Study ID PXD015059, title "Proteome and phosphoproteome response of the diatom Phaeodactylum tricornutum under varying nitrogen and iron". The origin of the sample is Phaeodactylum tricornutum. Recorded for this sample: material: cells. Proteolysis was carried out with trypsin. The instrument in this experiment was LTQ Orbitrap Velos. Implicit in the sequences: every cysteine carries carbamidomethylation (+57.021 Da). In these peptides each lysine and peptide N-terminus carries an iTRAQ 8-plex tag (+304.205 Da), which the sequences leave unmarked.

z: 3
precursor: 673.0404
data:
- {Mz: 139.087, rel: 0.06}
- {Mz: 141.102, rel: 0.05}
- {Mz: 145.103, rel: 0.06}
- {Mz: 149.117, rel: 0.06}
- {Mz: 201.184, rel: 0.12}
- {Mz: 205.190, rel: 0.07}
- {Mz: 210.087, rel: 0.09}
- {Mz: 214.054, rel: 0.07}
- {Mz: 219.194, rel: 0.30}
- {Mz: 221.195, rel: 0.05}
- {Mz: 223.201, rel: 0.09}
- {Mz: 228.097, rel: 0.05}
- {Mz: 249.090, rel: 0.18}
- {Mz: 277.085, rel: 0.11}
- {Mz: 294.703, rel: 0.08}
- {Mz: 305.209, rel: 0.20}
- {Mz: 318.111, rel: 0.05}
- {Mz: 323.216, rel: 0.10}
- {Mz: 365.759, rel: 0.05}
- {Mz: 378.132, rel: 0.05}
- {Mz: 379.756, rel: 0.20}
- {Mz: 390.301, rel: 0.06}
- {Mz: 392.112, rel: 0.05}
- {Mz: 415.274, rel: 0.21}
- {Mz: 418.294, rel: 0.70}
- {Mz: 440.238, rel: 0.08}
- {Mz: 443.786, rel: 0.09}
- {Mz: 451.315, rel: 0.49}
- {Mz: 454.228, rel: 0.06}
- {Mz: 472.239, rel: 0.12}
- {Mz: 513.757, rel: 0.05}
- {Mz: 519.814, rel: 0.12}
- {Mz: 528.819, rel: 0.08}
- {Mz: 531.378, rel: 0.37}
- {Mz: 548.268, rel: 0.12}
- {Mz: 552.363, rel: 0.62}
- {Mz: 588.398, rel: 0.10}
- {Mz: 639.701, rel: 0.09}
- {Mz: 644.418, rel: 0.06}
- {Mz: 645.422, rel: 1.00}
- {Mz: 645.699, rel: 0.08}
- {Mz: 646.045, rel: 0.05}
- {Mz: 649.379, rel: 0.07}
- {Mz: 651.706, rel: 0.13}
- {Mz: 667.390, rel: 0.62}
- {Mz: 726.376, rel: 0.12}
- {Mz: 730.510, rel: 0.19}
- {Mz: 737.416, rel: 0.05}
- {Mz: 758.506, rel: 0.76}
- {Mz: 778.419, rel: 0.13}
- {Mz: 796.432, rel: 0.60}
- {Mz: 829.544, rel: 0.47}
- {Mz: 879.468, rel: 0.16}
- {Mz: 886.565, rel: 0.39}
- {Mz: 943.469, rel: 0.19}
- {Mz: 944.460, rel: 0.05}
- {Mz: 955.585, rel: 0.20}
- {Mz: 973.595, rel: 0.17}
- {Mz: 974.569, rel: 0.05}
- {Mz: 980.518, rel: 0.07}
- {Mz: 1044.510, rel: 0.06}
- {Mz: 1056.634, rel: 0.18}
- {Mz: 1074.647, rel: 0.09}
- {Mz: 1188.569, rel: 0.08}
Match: IIGGIAGSTM[Oxidation]EDTK, very strong
PTMs: oxidation on M10; Calculated mass: 2016.1023 Da; Share of listed intensity explained: 76%; Bonds covered: 13 of 13; Observed mass: 2016.099 Da; Order taken from the database: none
Ions assigned:
451.315  y1
552.363  y2
667.390  y3
796.432  y4
943.469  y5
472.239  y5++
1044.510  y6
1188.569  y8
418.294  b1
531.378  b2
588.398  b3
645.422  b4
758.506  b5
829.544  b6
886.565  b7
973.595  b8
1074.647  b9
649.379  y3-H2O
778.419  y4-H2O
879.468  y5-CH4SO
440.238  y5-CH4SO++
980.518  y6-CH4SO
513.757  y6-H2O++
955.585  b8-H2O
1056.634  b9-H2O
390.301  a1
730.510  a5
651.706  parent-CH4SO+++
249.090  internal TM[Oxidation]
277.085  internal M[Oxidation]E
378.132  internal TM[Oxidation]E
392.112  internal M[Oxidation]ED
305.209  cleaved tag